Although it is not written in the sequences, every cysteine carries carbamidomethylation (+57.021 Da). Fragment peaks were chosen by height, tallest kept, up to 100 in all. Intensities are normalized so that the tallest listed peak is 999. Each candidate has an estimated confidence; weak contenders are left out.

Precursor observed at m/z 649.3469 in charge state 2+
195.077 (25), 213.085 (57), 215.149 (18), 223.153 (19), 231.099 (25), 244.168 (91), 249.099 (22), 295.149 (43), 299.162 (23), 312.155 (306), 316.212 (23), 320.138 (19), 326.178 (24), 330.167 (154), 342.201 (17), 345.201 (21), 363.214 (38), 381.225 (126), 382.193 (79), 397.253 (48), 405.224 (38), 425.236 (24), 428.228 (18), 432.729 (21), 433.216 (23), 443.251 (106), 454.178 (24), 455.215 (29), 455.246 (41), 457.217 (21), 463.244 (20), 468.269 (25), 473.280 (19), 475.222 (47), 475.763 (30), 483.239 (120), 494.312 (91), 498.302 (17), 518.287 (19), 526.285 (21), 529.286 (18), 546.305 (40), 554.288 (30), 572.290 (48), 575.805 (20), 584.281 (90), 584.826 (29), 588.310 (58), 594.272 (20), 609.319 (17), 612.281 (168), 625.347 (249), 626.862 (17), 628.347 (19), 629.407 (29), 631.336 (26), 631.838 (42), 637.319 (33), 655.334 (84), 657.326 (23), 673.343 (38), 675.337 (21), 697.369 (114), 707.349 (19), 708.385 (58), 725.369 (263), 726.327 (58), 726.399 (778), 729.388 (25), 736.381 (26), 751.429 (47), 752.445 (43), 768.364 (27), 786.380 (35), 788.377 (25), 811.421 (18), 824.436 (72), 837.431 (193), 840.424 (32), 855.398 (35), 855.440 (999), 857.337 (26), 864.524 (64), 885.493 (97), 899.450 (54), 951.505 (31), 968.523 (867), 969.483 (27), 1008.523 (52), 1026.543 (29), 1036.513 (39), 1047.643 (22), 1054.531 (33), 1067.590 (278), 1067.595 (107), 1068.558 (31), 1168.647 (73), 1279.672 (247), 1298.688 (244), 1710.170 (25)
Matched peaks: 244.168 (y2), 381.225 (y3), 494.312 (y4), 625.347 (y5), 726.399 (y6), 855.440 (y7), 428.228 (y7(2+)), 968.523 (y8), 1067.590 (y9), 1168.647 (y10), 584.826 (y10(2+)), 231.099 (b2), 330.167 (b3), 443.251 (b4), 572.290 (b5), 673.343 (b6), 1054.531 (b9), 363.214 (y3-18), 708.385 (y6-18), 837.431 (y7-18), 951.505 (y8-17), 475.763 (y8-18(2+)), 213.085 (b2-18), 312.155 (b3-18), 425.236 (b4-18), 554.288 (b5-18), 655.334 (b6-18), 786.380 (b7-18), 899.450 (b8-18), 1036.513 (b9-18), 342.201 (internal VLE), 382.193 (internal MLH), 475.222 (internal LETM), 483.239 (internal TMLH)
Possible sequences: {"ETVLETMLHPK": "99%"}
Modifications: none; Formula: C57H96N14O18S; Monoisotopic mass: 1296.6748 Da; Mass error: +3.4 ppm; Bonds covered: 9 of 10; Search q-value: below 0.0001; Neutral mass: 1296.679 Da; Order not fixed by the main ion series: P10-K11

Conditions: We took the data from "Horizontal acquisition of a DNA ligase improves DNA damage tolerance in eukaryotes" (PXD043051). The sample analysed here came from Adineta vaga. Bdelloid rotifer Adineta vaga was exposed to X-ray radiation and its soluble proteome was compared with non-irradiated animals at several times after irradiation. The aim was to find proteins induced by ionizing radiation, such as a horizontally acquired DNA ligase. Sample details: material: whole animal soluble protein extract. Proteins were digested with trypsin. MS/MS acquired on timsTOF Pro.